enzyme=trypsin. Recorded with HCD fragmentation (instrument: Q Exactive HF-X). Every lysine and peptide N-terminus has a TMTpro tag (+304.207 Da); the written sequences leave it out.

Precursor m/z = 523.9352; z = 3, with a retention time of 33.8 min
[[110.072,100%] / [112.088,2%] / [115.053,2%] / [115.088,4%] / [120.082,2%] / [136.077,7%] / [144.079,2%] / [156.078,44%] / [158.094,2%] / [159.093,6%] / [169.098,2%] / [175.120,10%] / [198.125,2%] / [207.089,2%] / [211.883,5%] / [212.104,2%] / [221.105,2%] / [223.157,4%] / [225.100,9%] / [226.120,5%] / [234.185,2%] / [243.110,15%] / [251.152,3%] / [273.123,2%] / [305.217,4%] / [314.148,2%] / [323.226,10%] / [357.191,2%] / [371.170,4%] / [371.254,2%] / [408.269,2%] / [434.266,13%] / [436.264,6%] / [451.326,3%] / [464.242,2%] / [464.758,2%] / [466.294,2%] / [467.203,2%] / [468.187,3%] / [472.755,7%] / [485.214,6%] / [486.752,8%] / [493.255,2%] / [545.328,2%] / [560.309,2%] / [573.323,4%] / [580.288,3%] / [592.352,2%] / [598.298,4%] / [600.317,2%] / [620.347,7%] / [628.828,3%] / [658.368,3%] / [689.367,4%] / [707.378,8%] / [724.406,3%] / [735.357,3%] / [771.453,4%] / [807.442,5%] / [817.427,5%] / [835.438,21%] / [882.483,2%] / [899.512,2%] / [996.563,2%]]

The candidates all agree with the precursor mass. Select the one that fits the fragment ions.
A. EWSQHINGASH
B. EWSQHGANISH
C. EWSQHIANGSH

Answer: A

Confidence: 99%
Assignments:
ion	m/z
Imm-H	110.072
y1	156.078
Imm-W	159.093
internal HI-CO	223.157
y2-H2O	225.100
y2	243.110
internal HI	251.152
cleaved tag	305.217
y3	314.148
y4	371.170
b1	434.266
y5-H2O	467.203
y5-NH3	468.187
y5	485.214
b5++	486.752
internal QHIN	493.255
y6-H2O	580.288
a2	592.352
y6	598.298
b7++	600.317
b2	620.347
b8++	628.828
b3-H2O	689.367
b3	707.378
y7	735.357
a4	807.442
b4-H2O	817.427
b4	835.438